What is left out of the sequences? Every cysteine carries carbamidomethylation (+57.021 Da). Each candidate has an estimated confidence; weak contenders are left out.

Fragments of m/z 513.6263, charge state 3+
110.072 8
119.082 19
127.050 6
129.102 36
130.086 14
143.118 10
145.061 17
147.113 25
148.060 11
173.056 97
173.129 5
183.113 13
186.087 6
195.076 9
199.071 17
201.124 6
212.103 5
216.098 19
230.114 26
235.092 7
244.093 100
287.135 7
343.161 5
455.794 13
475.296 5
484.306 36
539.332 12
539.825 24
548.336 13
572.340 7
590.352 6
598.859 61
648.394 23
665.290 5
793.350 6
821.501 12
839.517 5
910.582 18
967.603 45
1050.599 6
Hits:
* DGAVTQGPATRPLKK (prob. 0.99)
Mods: none
Error: -0.4 ppm
Matched intensity: 83%
Cleavages seen: 7 of 14
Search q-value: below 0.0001
Protein match: Iron-sulfur cluster-binding protein, Rieske family (MXAN_7381, Q1CVT5)
Organism: Myxococcus xanthus
Order not shown by the fragments: D1-G2, P8-K14
Fragment matches: 147.113 is y1, 910.582 is y8, 455.794 is y8(2+), 967.603 is y9, 484.306 is y9(2+), 548.336 is y10(2+), 598.859 is y11(2+), 648.394 is y12(2+), 173.056 is b2, 244.093 is b3, 343.161 is b4, 129.102 is y1-H2O, 130.086 is y1-NH3, 475.296 is y9-H2O(2+), 539.332 is y10-H2O(2+), 539.825 is y10-NH3(2+), 590.352 is y11-NH3(2+), 145.061 is a2, 216.098 is a3, 173.129 is internal VT-CO, 183.113 is internal VT-H2O, 186.087 is internal QG, 201.124 is internal VT, 212.103 is internal TQ-H2O, 230.114 is internal TQ, 287.135 is internal TQG

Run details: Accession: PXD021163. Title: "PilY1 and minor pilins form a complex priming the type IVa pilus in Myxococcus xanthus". Sample from Myxococcus xanthus DK 1622. Digested with trypsin. Instrument of acquisition: Q Exactive.